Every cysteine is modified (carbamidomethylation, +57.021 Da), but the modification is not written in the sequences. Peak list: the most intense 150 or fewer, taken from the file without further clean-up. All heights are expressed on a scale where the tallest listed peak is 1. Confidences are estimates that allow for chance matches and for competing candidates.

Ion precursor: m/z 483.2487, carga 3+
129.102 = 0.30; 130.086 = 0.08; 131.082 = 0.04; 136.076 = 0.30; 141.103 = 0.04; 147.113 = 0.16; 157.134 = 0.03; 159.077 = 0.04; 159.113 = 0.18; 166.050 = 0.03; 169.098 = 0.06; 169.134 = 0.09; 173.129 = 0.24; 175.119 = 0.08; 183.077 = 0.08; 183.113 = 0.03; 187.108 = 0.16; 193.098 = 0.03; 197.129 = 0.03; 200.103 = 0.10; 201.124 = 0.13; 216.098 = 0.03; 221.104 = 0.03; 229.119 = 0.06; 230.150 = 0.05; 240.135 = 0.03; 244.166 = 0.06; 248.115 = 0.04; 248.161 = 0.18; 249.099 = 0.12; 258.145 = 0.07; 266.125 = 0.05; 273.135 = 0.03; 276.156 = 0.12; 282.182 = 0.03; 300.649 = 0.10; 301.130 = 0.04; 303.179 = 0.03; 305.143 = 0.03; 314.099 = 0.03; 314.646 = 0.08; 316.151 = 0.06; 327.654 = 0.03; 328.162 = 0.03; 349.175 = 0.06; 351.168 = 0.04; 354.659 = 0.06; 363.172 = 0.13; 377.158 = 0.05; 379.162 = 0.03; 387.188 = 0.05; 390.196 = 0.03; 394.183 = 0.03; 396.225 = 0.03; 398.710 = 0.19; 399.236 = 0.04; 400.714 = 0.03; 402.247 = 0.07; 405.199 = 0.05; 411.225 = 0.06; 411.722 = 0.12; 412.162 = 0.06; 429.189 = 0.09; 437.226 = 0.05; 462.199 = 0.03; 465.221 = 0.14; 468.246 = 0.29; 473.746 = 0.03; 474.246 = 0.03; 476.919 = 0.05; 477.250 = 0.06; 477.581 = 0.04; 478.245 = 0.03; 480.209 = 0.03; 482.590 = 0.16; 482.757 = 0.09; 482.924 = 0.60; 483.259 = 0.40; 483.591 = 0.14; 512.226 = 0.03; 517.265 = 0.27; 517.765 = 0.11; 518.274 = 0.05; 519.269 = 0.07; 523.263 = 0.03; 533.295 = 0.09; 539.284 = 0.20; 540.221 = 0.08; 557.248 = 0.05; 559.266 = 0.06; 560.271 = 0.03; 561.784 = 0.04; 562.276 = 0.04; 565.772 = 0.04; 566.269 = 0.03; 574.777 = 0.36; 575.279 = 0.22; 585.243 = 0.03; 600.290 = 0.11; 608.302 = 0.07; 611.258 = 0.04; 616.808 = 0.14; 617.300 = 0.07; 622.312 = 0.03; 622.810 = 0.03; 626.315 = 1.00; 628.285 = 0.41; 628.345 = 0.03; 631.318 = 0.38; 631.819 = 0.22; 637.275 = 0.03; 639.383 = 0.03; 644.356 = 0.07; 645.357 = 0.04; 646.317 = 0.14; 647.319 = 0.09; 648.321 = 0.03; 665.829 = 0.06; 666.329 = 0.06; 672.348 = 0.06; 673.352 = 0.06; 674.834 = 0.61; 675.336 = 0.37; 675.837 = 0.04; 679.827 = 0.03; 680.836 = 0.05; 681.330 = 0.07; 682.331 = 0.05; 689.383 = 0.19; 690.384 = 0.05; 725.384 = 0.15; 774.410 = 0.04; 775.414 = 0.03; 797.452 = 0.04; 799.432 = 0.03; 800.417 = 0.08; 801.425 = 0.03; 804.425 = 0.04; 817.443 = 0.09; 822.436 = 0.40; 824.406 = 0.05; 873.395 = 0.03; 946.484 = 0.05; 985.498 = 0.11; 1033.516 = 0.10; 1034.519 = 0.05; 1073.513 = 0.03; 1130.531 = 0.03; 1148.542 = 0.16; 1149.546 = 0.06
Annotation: 129.102 y1-H2O; 130.086 y1-NH3; 147.113 y1; 159.113 a2; 169.098 b2-H2O; 187.108 b2; 258.145 y2-H2O; 276.156 y2; 282.182 b3-H2O; 316.151 int. SLD; 387.188 y3-H2O; 400.714 y7-NH3++; 405.199 y3; 473.746 y8++; 474.246 y8++ isotope; 517.265 y9++; 517.765 y9++ isotope; 533.295 y4; 565.772 y10-H2O++; 566.269 y10-H2O++ isotope; 574.777 y10++; 575.279 y10++ isotope; 622.312 y11-H2O++; 622.810 y11-H2O++ isotope; 631.318 y11++; 631.819 y11++ isotope; 665.829 y12-H2O++; 666.329 y12-H2O++ isotope; 674.834 y12++; 675.336 y12++ isotope; 675.837 y12++ 2nd isotope; 689.383 y6; 690.384 y6 isotope; 799.432 y7-H2O; 800.417 y7-NH3; 801.425 y7-NH3 isotope; 817.443 y7; 946.484 y8; 1033.516 y9; 1034.519 y9 isotope; 1130.531 y10-H2O; 1148.542 y10; 1149.546 y10 isotope
Putative peptide: VSLDSEQGVKEEK, almost certain
Elemental formula: C60H102N16O25
Monoisotopic mass: 1446.7202 Da
Precursor mass error: +2.8 ppm
Matched intensity: 35%
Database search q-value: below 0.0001
Probable second peptide in the scan: AQQHYPVSAGYTK (3+), giving 200.103 b2; 248.161 y2; 328.162 b3; 411.225 y3; 465.221 b4; 468.246 y4; 539.284 y5; 626.315 y6; 628.285 b5; 725.384 y7; 822.436 y8; 824.406 b7; 985.498 y9

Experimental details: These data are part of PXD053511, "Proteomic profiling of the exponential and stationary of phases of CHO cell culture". Material from Cricetulus griseus was analysed. Recorded for this sample: strain: CHO-K1GS (non-antibody producing); material: cell pellet; medium: CD FortiCHO with 4 mM L-glutamine; treatment: cycloheximide before harvest; dose: 100 µg/ml for 5 min; time: 96 h (exponential phase). The digestion used trypsin. Measured on Orbitrap Eclipse (HCD).